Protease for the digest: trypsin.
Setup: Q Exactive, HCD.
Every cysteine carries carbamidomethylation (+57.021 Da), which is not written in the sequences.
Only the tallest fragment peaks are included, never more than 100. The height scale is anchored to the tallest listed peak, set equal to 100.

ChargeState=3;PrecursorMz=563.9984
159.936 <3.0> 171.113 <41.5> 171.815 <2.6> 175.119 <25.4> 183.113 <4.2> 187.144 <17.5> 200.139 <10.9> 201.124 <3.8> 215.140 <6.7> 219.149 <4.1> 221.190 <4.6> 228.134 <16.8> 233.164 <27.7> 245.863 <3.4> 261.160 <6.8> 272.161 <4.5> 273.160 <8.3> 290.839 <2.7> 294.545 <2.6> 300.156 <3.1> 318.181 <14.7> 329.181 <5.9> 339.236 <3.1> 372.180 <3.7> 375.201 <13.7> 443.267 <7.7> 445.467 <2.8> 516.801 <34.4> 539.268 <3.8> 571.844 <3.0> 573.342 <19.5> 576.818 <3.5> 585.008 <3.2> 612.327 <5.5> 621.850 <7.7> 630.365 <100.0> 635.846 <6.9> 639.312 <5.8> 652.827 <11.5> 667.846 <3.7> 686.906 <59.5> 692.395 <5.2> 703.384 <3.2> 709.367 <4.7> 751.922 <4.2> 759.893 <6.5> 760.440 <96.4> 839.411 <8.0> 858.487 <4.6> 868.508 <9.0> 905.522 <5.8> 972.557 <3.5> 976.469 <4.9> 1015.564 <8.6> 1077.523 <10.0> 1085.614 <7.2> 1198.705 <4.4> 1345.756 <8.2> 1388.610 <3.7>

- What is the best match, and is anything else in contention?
  AVFINIFGGILRVDR, probability 99%

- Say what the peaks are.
  171.113	b2
175.119	y1
200.139	int. IN-CO
228.134	int. IN
233.164	int. FI-CO
261.160	int. FI
273.160	y4++
318.181	b3
375.201	int. FIN
443.267	y8++
516.801	y9++
573.342	y10++
621.850	y11-NH3++
630.365	y11++
686.906	y12++
751.922	y13-NH3++
760.440	y13++
1015.564	b10-NH3
Likely co-fragmented peptide: GITINITHVEYETAK (3+, m/z 563.63): b3 272.161, y7 839.411, y8 976.469, y9 1077.523